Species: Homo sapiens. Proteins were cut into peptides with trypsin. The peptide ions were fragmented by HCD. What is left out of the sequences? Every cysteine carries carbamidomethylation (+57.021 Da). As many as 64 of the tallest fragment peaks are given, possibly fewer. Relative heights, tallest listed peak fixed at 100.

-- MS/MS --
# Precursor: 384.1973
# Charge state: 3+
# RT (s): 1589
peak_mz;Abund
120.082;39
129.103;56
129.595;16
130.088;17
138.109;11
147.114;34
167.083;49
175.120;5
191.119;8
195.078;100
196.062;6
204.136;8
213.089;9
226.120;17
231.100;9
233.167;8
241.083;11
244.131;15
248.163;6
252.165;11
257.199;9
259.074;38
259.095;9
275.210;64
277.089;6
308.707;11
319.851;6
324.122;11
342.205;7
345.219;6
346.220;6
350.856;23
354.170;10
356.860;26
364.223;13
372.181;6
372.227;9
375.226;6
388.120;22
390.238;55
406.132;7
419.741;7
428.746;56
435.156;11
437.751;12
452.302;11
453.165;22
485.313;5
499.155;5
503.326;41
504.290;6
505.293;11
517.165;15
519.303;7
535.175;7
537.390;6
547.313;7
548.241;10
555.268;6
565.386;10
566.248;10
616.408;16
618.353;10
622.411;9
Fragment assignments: y1 (147.114), y2 (275.210), y2(2+) (138.109), y3 (390.238), y4 (503.326), y4(2+) (252.165), y5 (616.408), y5(2+) (308.707), y7(2+) (437.751), b2 (277.089), b3 (406.132), b4 (535.175), y1-H2O (129.103), y1-NH3 (130.088), y2-H2O (257.199), y2-NH3(2+) (129.595), y3-H2O (372.227), y4-H2O (485.313), y6-H2O(2+) (364.223), y7-H2O(2+) (428.746), b2-CH4SO (213.089), b2-H2O (259.074), b3-H2O (388.120), b4-H2O (517.165), internal-EE-CO (231.100), internal-EE-H2O (241.083), internal-DK (244.131), internal-EE (259.095), internal-LLD (342.205), internal-EEL-H2O (354.170), internal-EEL (372.181)
Matches:
1. EM(ox)EELLDKK [firm, 99%]
Modifications: oxidation on M2
Elemental formula: C48H83N11O19S
Monoisotopic mass: 1149.5587 Da
Order not shown by the fragments: E1-M2